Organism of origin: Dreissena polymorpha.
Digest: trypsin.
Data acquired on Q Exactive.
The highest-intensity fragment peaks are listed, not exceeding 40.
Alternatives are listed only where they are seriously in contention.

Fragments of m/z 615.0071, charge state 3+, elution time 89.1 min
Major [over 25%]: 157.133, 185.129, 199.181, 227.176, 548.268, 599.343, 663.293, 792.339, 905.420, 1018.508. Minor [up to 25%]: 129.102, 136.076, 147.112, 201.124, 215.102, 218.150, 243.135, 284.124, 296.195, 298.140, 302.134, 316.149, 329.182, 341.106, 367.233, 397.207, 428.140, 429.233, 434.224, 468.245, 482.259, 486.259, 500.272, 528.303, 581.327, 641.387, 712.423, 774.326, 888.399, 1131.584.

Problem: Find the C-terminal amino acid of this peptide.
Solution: Lysine, written K.

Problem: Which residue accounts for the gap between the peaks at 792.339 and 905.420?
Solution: The gap equals 113.081 and corresponds to leucine or isoleucine (L/I), which has a residue mass of 113.084.

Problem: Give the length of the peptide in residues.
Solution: Its length is 17 residues.

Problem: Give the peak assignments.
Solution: 147.112 is y1 +K, 218.150 is y2 +A, 434.224 is y4 +SE, 548.268 is y5 +N, 663.293 is y6 +D, 792.339 is y7 +E, 905.420 is y8 +I, 1018.508 is y9 +I, 1131.584 is y10 +I, 185.129 is b2 +AI, 486.259 is b5 +VDS, 599.343 is b6 +I, 712.423 is b7 +I, 129.102 is y1-18, 201.124 is y2-17, 329.182 is y3-18, 774.326 is y7-18, 888.399 is y8-17, 468.245 is b5-18, 581.327 is b6-18, 157.133 is a2, 199.181 is internal II-28, 215.102 is internal VD, 227.176 is internal II, 243.135 is internal IE, 284.124 is internal VDS-18, 298.140 is internal DSI-18, 302.134 is internal VDS, 316.149 is internal DSI, 429.233 is internal DSII

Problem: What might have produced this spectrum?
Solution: AIVDSIIIIIEDNSEAK, very high

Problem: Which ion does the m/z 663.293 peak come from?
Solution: You are looking at y6 at m/z 663.293, which corresponds to the last 6 residues (DNSEAK), charge 1+.